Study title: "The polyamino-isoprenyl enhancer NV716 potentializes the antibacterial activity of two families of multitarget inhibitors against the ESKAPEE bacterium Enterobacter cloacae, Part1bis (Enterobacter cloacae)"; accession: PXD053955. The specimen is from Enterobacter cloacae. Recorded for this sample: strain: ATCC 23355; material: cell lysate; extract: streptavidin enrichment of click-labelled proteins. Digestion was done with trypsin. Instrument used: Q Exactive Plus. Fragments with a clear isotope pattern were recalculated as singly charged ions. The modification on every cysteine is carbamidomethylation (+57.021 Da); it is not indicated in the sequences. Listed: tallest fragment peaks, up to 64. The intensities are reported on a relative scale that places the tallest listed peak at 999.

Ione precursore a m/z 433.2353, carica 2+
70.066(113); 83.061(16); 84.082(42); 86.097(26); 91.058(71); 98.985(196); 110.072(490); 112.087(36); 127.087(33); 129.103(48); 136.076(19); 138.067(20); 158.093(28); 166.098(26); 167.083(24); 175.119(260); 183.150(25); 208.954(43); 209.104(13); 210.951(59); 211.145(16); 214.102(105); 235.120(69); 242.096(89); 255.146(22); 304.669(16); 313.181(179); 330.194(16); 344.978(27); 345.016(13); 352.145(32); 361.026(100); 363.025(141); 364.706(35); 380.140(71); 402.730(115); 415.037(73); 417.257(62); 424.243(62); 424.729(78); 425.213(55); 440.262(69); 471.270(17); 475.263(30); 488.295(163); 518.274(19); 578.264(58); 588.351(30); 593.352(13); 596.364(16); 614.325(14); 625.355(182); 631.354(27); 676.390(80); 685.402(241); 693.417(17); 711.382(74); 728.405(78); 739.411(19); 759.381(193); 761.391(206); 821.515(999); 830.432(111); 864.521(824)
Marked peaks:
* 175.119 = y1
* 518.274 = y4
* 631.354 = y5
* 728.405 = y6
* 364.706 = y6²⁺
* 235.120 = b2
* 158.093 = y1-NH3
* 614.325 = y5-NH3
* 711.382 = y6-NH3
* 330.194 = b3-H2O
* 424.729 = precursor-NH3²⁺
* 70.066 = imm(P)
* 86.097 = imm(L/I)
* 110.072 = imm(H)
* 112.087 = imm(R-NH3)
Possible identities:
  HPLNTQR | 0.35
  HPLK[+43.0058]GDR | 0.30